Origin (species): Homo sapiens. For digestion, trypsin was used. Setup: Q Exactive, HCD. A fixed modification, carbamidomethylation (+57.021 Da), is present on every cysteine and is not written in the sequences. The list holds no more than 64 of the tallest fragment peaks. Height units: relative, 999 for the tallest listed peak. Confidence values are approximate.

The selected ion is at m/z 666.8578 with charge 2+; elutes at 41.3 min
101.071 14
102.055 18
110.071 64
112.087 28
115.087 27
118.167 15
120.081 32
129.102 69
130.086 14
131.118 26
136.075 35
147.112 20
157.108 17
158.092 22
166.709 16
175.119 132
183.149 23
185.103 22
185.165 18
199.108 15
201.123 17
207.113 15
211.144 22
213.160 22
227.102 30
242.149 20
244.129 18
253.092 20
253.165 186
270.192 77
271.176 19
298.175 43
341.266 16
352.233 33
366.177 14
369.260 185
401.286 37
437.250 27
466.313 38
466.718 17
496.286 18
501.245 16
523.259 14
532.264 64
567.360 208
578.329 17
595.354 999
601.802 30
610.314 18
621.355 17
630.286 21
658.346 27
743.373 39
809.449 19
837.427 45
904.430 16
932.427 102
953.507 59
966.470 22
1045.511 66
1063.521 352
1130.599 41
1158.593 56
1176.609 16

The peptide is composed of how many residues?
Residue count: 10.

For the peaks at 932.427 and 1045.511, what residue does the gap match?
They sit 113.084 apart, and that matches leucine or isoleucine (L/I) (residue mass 113.084).

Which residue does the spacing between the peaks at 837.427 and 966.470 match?
Peak-to-peak difference 129.043; matches glutamate (E), residue mass 129.043.

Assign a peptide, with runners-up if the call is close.
1. IRPECFELLR: 99%

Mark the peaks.
* 175.119 = y1+
* 401.286 = y3+
* 837.427 = y6+
* 966.470 = y7+
* 1063.521 = y8+
* 532.264 = y8++
* 610.314 = y9++
* 270.192 = b2+
* 496.286 = b4+
* 932.427 = b7+
* 466.718 = b7++
* 1045.511 = b8+
* 523.259 = b8++
* 1158.593 = b9+
* 157.108 = y1-H2O+
* 158.092 = y1-NH3+
* 271.176 = y2-NH3+
* 601.802 = y9-NH3++
* 253.165 = b2-NH3+
* 904.430 = a7+
* 1130.599 = a9+
* 658.346 = prec-NH3++
* 102.055 = imm(E)
* 112.087 = imm(R-NH3)
* 120.081 = imm(F)
Likely interfering peptide: LQAYHTQTTPLIEYYR (3+, m/z 666.34): b2+ 242.149, y3+ 501.245, y4+ 630.286, y5+ 743.373, y7+ 953.507